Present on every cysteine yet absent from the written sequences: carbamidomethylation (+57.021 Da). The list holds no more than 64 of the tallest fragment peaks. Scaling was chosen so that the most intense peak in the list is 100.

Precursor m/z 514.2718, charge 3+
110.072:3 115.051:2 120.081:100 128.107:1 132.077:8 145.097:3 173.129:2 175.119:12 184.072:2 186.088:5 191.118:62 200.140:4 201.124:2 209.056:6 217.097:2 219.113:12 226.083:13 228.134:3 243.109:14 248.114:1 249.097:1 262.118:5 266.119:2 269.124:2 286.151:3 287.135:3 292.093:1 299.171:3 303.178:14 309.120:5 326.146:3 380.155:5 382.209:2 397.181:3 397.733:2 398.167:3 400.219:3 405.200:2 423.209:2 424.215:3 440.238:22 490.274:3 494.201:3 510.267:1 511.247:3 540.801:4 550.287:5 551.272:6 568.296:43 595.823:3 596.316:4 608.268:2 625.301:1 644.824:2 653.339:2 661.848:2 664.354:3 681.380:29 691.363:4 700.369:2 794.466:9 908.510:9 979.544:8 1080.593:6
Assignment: AFNQTANLIQHQR
Match confidence: 99%
Modifications: none
Elemental formula: C66H105N23O20
Precursor mass error: +1.9 ppm
Matched intensity: 82%
Species: Homo sapiens
Observed mass: 1539.794 Da
Fragment annotation: 120.081 immonium F, 191.118 a2, 568.296 y4, 681.380 y5, 440.238 y3, 303.178 y2, 243.109 internal NQ, 219.113 b2, 175.119 y1, 794.466 y6, 908.510 y7, 979.544 y8, 551.272 y4-NH3, 1080.593 y9, 550.287 y4-H2O, 186.088 internal AN, 262.118 internal FN, 540.801 y9++, 200.140 internal NL-CO, 596.316 y10-NH3++, 287.135 internal TAN, 595.823 y10-H2O++, 299.171 internal ANL, 490.274 y8++, 400.219 internal TANL, 228.134 internal NL, 664.354 y5-NH3, 110.072 immonium H, 286.151 y2-NH3, 661.848 y11++, 397.733 y6++, 423.209 y3-NH3, 653.339 y11-NH3++, 269.124 internal TAN-H2O

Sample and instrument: Source species: Homo sapiens. Proteolysis: trypsin. The experiment used HCD for fragmentation.